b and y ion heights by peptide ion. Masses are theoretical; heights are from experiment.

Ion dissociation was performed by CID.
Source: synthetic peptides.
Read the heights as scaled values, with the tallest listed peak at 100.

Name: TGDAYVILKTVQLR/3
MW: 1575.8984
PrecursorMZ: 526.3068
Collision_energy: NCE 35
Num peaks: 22
159.076 2 b2
274.103 7 b3
345.140 3 b4
372.740 3 y6^2
416.262 4 y3
429.282 4 y7^2
481.271 3 b9^2
485.824 7 y8^2
508.204 9 b5
515.330 4 y4
535.358 12 y9^2
607.272 2 b6
616.378 28 y5
616.890 18 y10^2
652.408 42 y11^2
701.901 3 b13^2
709.922 100 y12^2
720.356 1 b7
738.433 43 y13^2
744.473 3 y6
833.440 2 b8
857.557 1 y7

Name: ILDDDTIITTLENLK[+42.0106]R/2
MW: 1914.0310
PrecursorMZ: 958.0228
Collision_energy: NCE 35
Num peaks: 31
342.202 3 b3
345.224 9 y2
457.229 4 b4
458.309 9 y3
572.352 36 y4
621.874 4 y10^2
672.398 7 y11^2
673.304 18 b6
701.394 51 y5
729.912 1 y12^2
786.388 32 b7
787.425 14 y13^2
814.478 33 y6
844.939 8 y14^2
870.967 6 b15^2
899.472 27 b8
901.481 5 y15^2
915.526 48 y7
1000.520 7 b9
1016.573 100 y8
1101.567 6 b10
1129.658 89 y9
1214.651 8 b11
1242.742 17 y10
1343.789 20 y11
1457.737 3 b13
1458.816 4 y12
1570.821 8 b14
1573.843 6 y13
1688.870 4 y14
1740.927 8 b15

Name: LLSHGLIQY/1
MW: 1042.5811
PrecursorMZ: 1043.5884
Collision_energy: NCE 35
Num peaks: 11
423.224 4 y3
451.266 5 b4
508.288 18 b5
536.308 2 y4
593.329 10 y5
621.372 49 b6
730.388 19 y6
734.456 87 b7
817.420 24 y7
862.515 100 b8
930.504 2 y8

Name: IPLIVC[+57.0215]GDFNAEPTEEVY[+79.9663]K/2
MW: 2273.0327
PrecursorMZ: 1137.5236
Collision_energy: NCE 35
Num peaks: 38
324.228 3 b3
390.142 12 y2
437.312 5 b4
489.211 5 y3
536.381 14 b5
618.253 7 y4
630.263 2 y10^2
696.411 8 b6
747.296 7 y5
753.433 6 b7
761.311 2 y12^2
789.822 3 y13^2
848.344 5 y6
868.460 21 b8
869.837 7 y14^2
919.371 7 y15^2
945.396 100 y7
975.913 9 y16^2
1015.528 13 b9
1032.455 8 y17^2
1074.439 19 y8
1080.982 18 y18^2
1129.571 6 b10
1145.476 7 y9
1200.608 10 b11
1259.519 11 y10
1329.651 56 b12
1406.588 22 y11
1426.703 4 b13
1521.615 7 y12
1527.751 2 b14
1578.636 23 y13
1656.794 9 b15
1738.667 12 y14
1785.836 7 b16
1837.735 19 y15
1884.905 6 b17
1950.819 3 y16

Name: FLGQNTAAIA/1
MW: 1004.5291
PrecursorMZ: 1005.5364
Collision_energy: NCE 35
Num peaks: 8
446.240 1 b4
560.283 4 b5
661.330 3 b6
732.367 12 b7
745.384 3 y8
803.405 25 b8
858.468 2 y9
916.489 100 b9